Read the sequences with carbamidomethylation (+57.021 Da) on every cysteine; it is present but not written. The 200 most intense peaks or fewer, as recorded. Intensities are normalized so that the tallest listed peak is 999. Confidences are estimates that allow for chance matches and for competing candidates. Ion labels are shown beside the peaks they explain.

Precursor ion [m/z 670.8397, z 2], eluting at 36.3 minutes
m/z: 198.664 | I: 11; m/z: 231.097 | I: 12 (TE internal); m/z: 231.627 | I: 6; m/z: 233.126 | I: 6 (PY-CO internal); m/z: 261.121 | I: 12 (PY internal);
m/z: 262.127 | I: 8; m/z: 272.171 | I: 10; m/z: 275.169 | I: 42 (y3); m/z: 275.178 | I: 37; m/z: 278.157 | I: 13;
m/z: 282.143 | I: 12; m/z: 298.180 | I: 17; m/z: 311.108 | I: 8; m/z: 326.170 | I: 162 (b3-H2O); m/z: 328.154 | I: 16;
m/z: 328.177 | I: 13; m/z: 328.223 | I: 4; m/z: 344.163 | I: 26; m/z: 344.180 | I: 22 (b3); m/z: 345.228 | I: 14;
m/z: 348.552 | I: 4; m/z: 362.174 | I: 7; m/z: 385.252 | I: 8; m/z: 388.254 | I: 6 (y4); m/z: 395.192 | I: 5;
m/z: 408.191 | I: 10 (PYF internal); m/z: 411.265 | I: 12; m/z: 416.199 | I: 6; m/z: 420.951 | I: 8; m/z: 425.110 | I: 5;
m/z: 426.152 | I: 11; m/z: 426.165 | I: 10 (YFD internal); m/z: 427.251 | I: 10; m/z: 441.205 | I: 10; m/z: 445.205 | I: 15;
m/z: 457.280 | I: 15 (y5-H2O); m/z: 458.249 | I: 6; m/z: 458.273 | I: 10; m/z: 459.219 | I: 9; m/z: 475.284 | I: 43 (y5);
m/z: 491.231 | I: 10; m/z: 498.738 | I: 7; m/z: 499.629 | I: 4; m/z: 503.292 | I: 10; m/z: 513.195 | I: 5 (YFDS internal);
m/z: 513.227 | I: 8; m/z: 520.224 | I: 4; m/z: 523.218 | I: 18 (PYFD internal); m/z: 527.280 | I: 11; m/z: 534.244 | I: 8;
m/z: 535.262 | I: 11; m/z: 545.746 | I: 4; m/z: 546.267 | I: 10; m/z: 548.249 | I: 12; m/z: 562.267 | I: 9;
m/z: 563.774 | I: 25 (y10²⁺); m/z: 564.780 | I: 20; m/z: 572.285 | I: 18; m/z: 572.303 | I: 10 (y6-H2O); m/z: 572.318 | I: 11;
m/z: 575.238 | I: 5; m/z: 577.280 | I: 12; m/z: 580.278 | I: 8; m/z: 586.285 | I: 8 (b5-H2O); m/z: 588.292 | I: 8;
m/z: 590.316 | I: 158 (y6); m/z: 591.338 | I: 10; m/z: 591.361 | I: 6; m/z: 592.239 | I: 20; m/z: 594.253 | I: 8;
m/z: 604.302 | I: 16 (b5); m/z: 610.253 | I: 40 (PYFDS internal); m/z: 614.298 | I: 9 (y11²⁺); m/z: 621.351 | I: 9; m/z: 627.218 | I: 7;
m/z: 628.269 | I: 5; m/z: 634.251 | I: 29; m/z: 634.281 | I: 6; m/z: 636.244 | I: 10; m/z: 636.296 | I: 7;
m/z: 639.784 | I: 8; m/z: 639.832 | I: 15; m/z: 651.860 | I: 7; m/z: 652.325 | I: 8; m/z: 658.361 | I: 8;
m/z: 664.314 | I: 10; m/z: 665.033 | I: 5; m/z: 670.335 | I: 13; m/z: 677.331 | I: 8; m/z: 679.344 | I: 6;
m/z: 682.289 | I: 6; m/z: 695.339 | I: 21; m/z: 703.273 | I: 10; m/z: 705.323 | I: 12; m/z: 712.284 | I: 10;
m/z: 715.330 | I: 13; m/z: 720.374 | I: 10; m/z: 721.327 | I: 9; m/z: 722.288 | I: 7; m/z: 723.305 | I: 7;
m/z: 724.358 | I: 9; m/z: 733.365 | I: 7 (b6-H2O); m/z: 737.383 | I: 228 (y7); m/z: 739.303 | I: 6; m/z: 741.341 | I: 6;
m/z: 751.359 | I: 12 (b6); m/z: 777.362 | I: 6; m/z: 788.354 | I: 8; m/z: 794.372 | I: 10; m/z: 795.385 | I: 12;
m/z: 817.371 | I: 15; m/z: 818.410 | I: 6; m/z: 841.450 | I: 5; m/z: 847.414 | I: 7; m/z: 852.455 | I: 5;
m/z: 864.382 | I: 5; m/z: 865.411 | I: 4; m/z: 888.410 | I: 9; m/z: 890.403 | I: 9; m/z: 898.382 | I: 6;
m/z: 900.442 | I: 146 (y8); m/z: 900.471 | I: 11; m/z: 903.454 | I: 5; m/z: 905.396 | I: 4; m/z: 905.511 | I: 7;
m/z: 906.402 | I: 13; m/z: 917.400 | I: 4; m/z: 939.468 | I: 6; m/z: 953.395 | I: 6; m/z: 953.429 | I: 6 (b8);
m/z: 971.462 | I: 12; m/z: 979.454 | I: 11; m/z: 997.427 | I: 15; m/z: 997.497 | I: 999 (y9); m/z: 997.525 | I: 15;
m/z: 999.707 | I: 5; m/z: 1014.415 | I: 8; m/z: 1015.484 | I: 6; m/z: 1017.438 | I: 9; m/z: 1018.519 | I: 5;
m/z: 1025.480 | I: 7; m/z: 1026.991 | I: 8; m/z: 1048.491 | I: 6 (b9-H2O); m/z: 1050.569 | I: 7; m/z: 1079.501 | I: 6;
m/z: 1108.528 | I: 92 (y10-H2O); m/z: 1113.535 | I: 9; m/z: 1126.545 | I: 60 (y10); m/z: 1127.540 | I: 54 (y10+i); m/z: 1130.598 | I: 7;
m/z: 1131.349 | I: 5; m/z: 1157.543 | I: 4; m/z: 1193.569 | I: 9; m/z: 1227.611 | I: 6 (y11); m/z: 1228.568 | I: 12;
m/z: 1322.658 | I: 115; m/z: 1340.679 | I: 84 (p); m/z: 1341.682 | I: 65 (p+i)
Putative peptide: LTEPYFDSIAGK - 99%
Error: -0.8 ppm
Protein: Methyl-accepting chemotaxis protein (CCNA_02364, A0A0H3CBW6)
Species: Caulobacter vibrioides
Precursor neutral mass: 1339.665 Da

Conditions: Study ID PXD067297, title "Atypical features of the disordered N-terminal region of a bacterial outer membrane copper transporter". The sample derives from Caulobacter vibrioides NA1000. The peptides result from digestion with trypsin. The instrument in this experiment was timsTOF Pro.